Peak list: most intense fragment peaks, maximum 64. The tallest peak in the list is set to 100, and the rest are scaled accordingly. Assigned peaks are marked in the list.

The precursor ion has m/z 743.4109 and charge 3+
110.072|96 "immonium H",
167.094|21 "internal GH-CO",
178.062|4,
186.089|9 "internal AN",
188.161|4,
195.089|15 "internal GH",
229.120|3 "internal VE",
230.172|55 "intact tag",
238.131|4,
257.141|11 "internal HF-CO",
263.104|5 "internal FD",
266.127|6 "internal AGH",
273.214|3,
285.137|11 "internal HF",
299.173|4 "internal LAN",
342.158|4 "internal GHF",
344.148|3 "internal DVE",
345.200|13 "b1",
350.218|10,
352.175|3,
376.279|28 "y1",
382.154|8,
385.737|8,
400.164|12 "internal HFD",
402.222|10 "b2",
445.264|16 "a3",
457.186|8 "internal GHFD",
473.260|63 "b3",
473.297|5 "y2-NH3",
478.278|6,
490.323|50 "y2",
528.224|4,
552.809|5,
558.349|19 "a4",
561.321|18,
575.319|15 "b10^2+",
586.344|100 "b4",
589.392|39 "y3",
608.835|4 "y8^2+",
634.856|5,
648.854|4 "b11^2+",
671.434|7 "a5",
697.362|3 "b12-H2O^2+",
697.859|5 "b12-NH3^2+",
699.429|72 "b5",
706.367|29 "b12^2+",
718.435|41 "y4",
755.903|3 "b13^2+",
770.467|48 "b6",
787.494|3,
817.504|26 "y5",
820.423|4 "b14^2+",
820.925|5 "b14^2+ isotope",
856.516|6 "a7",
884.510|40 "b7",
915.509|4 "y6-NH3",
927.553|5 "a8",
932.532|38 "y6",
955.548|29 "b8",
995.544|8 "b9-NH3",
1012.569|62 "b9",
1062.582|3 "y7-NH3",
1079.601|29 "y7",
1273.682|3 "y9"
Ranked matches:
  (+229.16)-DGAILANAGHFDVEVNK(+229.16) (0.99)
Elemental formula: C93[13C]8H160N24[15N]2O30; Precursor error: +4.8 ppm; Matched intensity: 93%; Backbone bonds with an ion: 16 of 16; Neutral mass: 2227.211 Da

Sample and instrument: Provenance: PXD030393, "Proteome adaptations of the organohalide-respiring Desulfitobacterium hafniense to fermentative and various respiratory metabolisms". The material is from Desulfitobacterium hafniense DCB-2. The sample: strain: DCB-2; material: cells; extract: OFF-Gel peptide fraction; fraction: 02. Proteins were digested with trypsin. Instrument = Orbitrap Fusion Lumos; fragmentation = HCD.